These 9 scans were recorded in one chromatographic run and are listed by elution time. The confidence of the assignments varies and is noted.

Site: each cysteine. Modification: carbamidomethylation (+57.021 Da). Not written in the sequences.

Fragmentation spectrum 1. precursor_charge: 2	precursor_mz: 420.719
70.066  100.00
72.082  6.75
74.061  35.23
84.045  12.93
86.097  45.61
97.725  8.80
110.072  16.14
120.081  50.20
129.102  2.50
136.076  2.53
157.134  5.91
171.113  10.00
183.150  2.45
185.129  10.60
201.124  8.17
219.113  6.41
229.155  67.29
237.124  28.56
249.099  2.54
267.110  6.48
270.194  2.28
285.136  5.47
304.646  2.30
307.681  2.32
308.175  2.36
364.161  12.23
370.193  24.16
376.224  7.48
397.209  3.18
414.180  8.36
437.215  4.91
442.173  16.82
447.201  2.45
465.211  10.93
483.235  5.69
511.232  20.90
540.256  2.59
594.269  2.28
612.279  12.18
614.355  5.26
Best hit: TPEHFPI
Probability correct: 70%
Observed mass: 839.423 Da
Interpreted peaks:
70.066  100.00 imm. P
72.082  6.75 none
74.061  35.23 a1
84.045  12.93 imm. E-H2O
86.097  45.61 imm. L/I
97.725  8.80 none
110.072  16.14 imm. H
120.081  50.20 imm. F
129.102  2.50 none
136.076  2.53 none
157.134  5.91 none
171.113  10.00 a2
183.150  2.45 none
185.129  10.60 none
201.124  8.17 none
219.113  6.41 none
229.155  67.29 y2
237.124  28.56 none
249.099  2.54 internal EH-H2O
267.110  6.48 internal EH
270.194  2.28 none
285.136  5.47 internal HF
304.646  2.30 none
307.681  2.32 none
308.175  2.36 none
364.161  12.23 internal PEH
370.193  24.16 y6++
376.224  7.48 y3
397.209  3.18 none
414.180  8.36 internal EHF
437.215  4.91 a4
442.173  16.82 none
447.201  2.45 b4-H2O
465.211  10.93 b4
483.235  5.69 none
511.232  20.90 internal PEHF
540.256  2.59 none
594.269  2.28 b5-H2O
612.279  12.18 b5
614.355  5.26 none

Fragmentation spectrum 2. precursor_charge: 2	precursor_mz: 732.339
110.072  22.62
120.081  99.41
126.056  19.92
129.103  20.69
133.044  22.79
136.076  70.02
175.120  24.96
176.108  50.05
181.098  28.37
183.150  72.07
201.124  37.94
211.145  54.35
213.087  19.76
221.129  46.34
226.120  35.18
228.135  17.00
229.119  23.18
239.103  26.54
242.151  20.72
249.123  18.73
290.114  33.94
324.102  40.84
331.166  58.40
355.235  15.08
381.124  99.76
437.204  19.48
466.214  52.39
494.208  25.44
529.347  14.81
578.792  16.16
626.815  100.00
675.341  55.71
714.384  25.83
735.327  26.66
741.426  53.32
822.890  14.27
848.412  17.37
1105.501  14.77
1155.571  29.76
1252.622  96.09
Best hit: DLEEQIDTESQR with an M+1 precursor
Probability correct: 80%
Observed mass: 1462.663 Da (M+1 peak)
Interpreted peaks:
110.072  22.62 none
120.081  99.41 none
126.056  19.92 none
129.103  20.69 none
133.044  22.79 none
136.076  70.02 none
175.120  24.96 y1
176.108  50.05 none
181.098  28.37 none
183.150  72.07 none
201.124  37.94 a2
211.145  54.35 none
213.087  19.76 none
221.129  46.34 none
226.120  35.18 none
228.135  17.00 none
229.119  23.18 b2
239.103  26.54 none
242.151  20.72 none
249.123  18.73 none
290.114  33.94 none
324.102  40.84 none
331.166  58.40 none
355.235  15.08 none
381.124  99.76 none
437.204  19.48 none
466.214  52.39 none
494.208  25.44 none
529.347  14.81 none
578.792  16.16 none
626.815  100.00 none
675.341  55.71 none
714.384  25.83 none
735.327  26.66 y6
741.426  53.32 none
822.890  14.27 none
848.412  17.37 y7
1105.501  14.77 none
1155.571  29.76 none
1252.622  96.09 none

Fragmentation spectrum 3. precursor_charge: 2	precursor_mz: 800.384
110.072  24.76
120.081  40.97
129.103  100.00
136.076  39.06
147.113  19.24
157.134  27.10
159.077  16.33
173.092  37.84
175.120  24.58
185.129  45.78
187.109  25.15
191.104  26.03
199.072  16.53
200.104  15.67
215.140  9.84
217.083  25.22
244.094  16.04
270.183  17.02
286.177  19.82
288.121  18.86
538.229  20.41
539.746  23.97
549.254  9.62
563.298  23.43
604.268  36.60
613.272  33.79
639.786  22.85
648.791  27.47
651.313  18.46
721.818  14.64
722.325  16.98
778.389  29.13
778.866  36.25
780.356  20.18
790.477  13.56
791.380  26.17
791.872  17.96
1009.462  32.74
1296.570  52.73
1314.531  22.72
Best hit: EDHGVLETGASEALAT
Probability correct: 90%
Monoisotopic mass: 1598.7424 Da | Observed mass: 1598.753 Da | Termini: one end was not made by the enzyme
Interpreted peaks:
110.072  24.76 imm. H
120.081  40.97 none
129.103  100.00 none
136.076  39.06 none
147.113  19.24 none
157.134  27.10 internal AL-CO
159.077  16.33 internal TG
173.092  37.84 y2-H2O
175.120  24.58 none
185.129  45.78 internal AL
187.109  25.15 none
191.104  26.03 y2
199.072  16.53 none
200.104  15.67 none
215.140  9.84 none
217.083  25.22 a2
244.094  16.04 none
270.183  17.02 internal GVL
286.177  19.82 y3-H2O
288.121  18.86 internal ETG
538.229  20.41 b5
539.746  23.97 b11-H2O++
549.254  9.62 none
563.298  23.43 none
604.268  36.60 b12-H2O++
613.272  33.79 b12++
639.786  22.85 b13-H2O++
648.791  27.47 b13++
651.313  18.46 b6
721.818  14.64 none
722.325  16.98 none
778.389  29.13 none
778.866  36.25 none
780.356  20.18 b7
790.477  13.56 none
791.380  26.17 prec-H2O++
791.872  17.96 prec-NH3++
1009.462  32.74 b10
1296.570  52.73 b13
1314.531  22.72 none

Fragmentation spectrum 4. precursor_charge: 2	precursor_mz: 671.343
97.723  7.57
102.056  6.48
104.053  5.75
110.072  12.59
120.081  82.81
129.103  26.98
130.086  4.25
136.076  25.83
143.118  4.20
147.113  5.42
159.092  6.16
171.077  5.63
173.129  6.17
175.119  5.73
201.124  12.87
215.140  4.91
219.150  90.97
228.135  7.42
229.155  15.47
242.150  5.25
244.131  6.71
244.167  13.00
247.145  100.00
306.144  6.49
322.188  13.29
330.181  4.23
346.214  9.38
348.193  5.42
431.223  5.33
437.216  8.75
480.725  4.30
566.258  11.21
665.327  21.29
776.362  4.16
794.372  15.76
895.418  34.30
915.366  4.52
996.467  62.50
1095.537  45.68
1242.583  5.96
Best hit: VFVTTEVEDRF
Probability correct: 99%
Monoisotopic mass: 1340.6612 Da | Observed mass: 1340.671 Da | Termini: one end was not made by the enzyme
Interpreted peaks:
97.723  7.57 none
102.056  6.48 imm. E
104.053  5.75 none
110.072  12.59 none
120.081  82.81 imm. F
129.103  26.98 none
130.086  4.25 none
136.076  25.83 none
143.118  4.20 none
147.113  5.42 none
159.092  6.16 none
171.077  5.63 none
173.129  6.17 internal VT-CO
175.119  5.73 none
201.124  12.87 internal VT
215.140  4.91 none
219.150  90.97 a2
228.135  7.42 none
229.155  15.47 none
242.150  5.25 none
244.131  6.71 none
244.167  13.00 none
247.145  100.00 b2
306.144  6.49 none
322.188  13.29 y2
330.181  4.23 internal FVT-H2O
346.214  9.38 b3
348.193  5.42 internal FVT
431.223  5.33 none
437.216  8.75 y3
480.725  4.30 none
566.258  11.21 y4
665.327  21.29 y5
776.362  4.16 y6-H2O
794.372  15.76 y6
895.418  34.30 y7
915.366  4.52 none
996.467  62.50 y8
1095.537  45.68 y9
1242.583  5.96 none

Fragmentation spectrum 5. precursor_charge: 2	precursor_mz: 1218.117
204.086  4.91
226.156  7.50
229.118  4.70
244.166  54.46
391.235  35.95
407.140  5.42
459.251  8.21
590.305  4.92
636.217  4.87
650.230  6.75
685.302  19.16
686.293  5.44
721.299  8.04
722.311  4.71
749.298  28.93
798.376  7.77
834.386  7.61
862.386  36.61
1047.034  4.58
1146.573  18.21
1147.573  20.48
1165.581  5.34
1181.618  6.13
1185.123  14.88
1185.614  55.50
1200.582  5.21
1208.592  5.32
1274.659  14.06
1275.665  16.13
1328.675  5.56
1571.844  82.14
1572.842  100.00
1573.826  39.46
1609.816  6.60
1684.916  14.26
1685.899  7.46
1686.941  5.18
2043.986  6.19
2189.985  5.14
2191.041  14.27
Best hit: LGGDCM[Oxidation]VIPSIKPEEEGTIFPK with an M+2 precursor
Probability correct: 90%
Monoisotopic mass: 2432.1967 Da | Observed mass: 2434.219 Da (M+2 peak)
Interpreted peaks:
204.086  4.91 none
226.156  7.50 y2-H2O
229.118  4.70 none
244.166  54.46 y2
391.235  35.95 y3
407.140  5.42 internal CM[Oxidation]V
459.251  8.21 none
590.305  4.92 none
636.217  4.87 none
650.230  6.75 b6
685.302  19.16 b7-CH4SO
686.293  5.44 none
721.299  8.04 a7
722.311  4.71 none
749.298  28.93 b7
798.376  7.77 none
834.386  7.61 a8
862.386  36.61 b8
1047.034  4.58 none
1146.573  18.21 y10
1147.573  20.48 y10 iso1
1165.581  5.34 none
1181.618  6.13 none
1185.123  14.88 none
1185.614  55.50 none
1200.582  5.21 none
1208.592  5.32 prec-NH3++
1274.659  14.06 y11
1275.665  16.13 y11 iso1
1328.675  5.56 none
1571.844  82.14 y14
1572.842  100.00 y14 iso1
1573.826  39.46 none
1609.816  6.60 none
1684.916  14.26 y15
1685.899  7.46 none
1686.941  5.18 none
2043.986  6.19 none
2189.985  5.14 none
2191.041  14.27 none

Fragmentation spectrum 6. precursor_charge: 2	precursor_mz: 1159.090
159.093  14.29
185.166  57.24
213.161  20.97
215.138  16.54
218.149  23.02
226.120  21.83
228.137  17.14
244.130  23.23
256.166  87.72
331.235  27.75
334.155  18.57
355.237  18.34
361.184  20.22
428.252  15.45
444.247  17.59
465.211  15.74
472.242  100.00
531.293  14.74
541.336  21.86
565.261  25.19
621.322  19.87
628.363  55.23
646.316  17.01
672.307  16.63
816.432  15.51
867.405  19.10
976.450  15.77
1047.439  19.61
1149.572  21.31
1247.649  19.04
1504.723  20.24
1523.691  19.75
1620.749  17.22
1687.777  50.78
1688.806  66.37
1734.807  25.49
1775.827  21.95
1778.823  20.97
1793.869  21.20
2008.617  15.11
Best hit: ALKDLSPEEIDNMNADDIIAK with an M+2 precursor
Probability correct: 85%
Monoisotopic mass: 2314.1362 Da | Observed mass: 2316.165 Da (M+2 peak)
Interpreted peaks:
159.093  14.29 none
185.166  57.24 none
213.161  20.97 none
215.138  16.54 none
218.149  23.02 y2
226.120  21.83 none
228.137  17.14 none
244.130  23.23 none
256.166  87.72 none
331.235  27.75 y3
334.155  18.57 none
355.237  18.34 none
361.184  20.22 none
428.252  15.45 b4
444.247  17.59 internal KDLS
465.211  15.74 none
472.242  100.00 none
531.293  14.74 none
541.336  21.86 b5
565.261  25.19 none
621.322  19.87 none
628.363  55.23 b6
646.316  17.01 none
672.307  16.63 none
816.432  15.51 none
867.405  19.10 none
976.450  15.77 none
1047.439  19.61 none
1149.572  21.31 prec-NH3++
1247.649  19.04 none
1504.723  20.24 none
1523.691  19.75 none
1620.749  17.22 none
1687.777  50.78 y15
1688.806  66.37 none
1734.807  25.49 none
1775.827  21.95 none
1778.823  20.97 none
1793.869  21.20 none
2008.617  15.11 none

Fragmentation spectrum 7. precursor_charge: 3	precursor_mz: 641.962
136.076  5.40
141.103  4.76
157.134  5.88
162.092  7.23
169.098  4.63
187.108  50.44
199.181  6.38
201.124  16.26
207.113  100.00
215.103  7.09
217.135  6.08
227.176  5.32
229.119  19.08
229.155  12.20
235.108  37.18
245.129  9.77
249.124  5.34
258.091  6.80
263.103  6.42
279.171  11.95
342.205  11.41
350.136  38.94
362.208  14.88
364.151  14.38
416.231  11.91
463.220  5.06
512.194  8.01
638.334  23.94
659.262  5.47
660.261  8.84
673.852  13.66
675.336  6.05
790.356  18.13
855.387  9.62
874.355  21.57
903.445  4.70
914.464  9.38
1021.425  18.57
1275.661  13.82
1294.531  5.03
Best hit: DVGSRDEDFIDCVHFI
Probability correct: 90%
Monoisotopic mass: 1922.8469 Da | Observed mass: 1922.864 Da | Termini: one end was not made by the enzyme
Interpreted peaks:
136.076  5.40 none
141.103  4.76 none
157.134  5.88 none
162.092  7.23 none
169.098  4.63 none
187.108  50.44 a2
199.181  6.38 none
201.124  16.26 none
207.113  100.00 none
215.103  7.09 b2
217.135  6.08 none
227.176  5.32 none
229.119  19.08 none
229.155  12.20 none
235.108  37.18 none
245.129  9.77 none
249.124  5.34 none
258.091  6.80 none
263.103  6.42 none
279.171  11.95 y2
342.205  11.41 none
350.136  38.94 none
362.208  14.88 none
364.151  14.38 none
416.231  11.91 y3
463.220  5.06 none
512.194  8.01 internal DCVH
638.334  23.94 none
659.262  5.47 none
660.261  8.84 none
673.852  13.66 none
675.336  6.05 y5
790.356  18.13 y6
855.387  9.62 y14++
874.355  21.57 b8
903.445  4.70 y7
914.464  9.38 none
1021.425  18.57 b9
1275.661  13.82 none
1294.531  5.03 none

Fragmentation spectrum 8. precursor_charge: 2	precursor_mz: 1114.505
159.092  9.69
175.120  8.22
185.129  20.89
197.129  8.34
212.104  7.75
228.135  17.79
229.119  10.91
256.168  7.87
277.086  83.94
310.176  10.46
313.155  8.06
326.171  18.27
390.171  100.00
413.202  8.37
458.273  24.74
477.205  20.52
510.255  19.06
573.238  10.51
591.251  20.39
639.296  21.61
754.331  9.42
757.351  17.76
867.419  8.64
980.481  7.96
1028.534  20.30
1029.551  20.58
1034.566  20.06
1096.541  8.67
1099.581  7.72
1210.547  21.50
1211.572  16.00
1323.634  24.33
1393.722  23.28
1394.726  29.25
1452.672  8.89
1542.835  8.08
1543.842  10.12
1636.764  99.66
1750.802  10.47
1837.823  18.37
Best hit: M[Oxidation]ELSNPSELDDLLDEEAYK with an M+1 precursor
Probability correct: 99%
Monoisotopic mass: 2225.9886 Da | Observed mass: 2226.995 Da (M+1 peak)
Interpreted peaks:
159.092  9.69 none
175.120  8.22 none
185.129  20.89 none
197.129  8.34 none
212.104  7.75 internal NP
228.135  17.79 none
229.119  10.91 internal LD
256.168  7.87 none
277.086  83.94 b2
310.176  10.46 y2
313.155  8.06 none
326.171  18.27 b3-CH4SO
390.171  100.00 b3
413.202  8.37 b4-CH4SO
458.273  24.74 none
477.205  20.52 b4
510.255  19.06 y4
573.238  10.51 b5-H2O
591.251  20.39 b5
639.296  21.61 y5
754.331  9.42 y6
757.351  17.76 none
867.419  8.64 y7
980.481  7.96 y8
1028.534  20.30 none
1029.551  20.58 none
1034.566  20.06 none
1096.541  8.67 none
1099.581  7.72 none
1210.547  21.50 y10
1211.572  16.00 none
1323.634  24.33 y11
1393.722  23.28 none
1394.726  29.25 none
1452.672  8.89 y12
1542.835  8.08 none
1543.842  10.12 none
1636.764  99.66 y14
1750.802  10.47 y15
1837.823  18.37 y16

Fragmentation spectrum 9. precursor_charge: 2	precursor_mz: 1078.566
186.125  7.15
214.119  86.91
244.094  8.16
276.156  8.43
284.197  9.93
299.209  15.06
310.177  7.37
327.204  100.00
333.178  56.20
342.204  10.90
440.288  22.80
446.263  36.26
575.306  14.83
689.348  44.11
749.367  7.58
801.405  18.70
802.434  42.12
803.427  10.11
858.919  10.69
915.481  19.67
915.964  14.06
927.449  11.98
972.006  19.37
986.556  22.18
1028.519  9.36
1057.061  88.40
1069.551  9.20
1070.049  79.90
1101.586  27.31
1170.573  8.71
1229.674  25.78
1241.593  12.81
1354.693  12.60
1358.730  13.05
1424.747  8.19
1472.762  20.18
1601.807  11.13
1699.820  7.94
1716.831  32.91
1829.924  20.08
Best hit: [Carbamyl]-GILLDENEKDAIINELGEK
Probability correct: 80%
Observed mass: 2155.117 Da
Interpreted peaks:
186.125  7.15 a2
214.119  86.91 b2
244.094  8.16 internal EN
276.156  8.43 y2
284.197  9.93 none
299.209  15.06 a3
310.177  7.37 none
327.204  100.00 b3
333.178  56.20 y3
342.204  10.90 internal LLD
440.288  22.80 b4
446.263  36.26 y4
575.306  14.83 y5
689.348  44.11 y6
749.367  7.58 none
801.405  18.70 y14++
802.434  42.12 y7
803.427  10.11 none
858.919  10.69 y15++
915.481  19.67 none
915.964  14.06 none
927.449  11.98 b8
972.006  19.37 y17++
986.556  22.18 y9
1028.519  9.36 none
1057.061  88.40 none
1069.551  9.20 prec-H2O++
1070.049  79.90 prec-NH3++
1101.586  27.31 y10
1170.573  8.71 b10
1229.674  25.78 y11
1241.593  12.81 b11
1354.693  12.60 b12
1358.730  13.05 y12
1424.747  8.19 none
1472.762  20.18 y13
1601.807  11.13 y14
1699.820  7.94 y15-NH3
1716.831  32.91 y15
1829.924  20.08 y16

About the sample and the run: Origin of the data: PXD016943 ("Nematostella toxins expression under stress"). Material from Nematostella vectensis was analysed. Three female polyps per tube frozen in liquid nitrogen, lysed in 8 M urea/400 mM ammonium bicarbonate, centrifuged, BCA assay; 10 µg protein analysed by LC-MS/MS on Q Exactive Plus, label-free quantification, technical triplicates. The enzyme used for digestion was trypsin. Fragmented by HCD.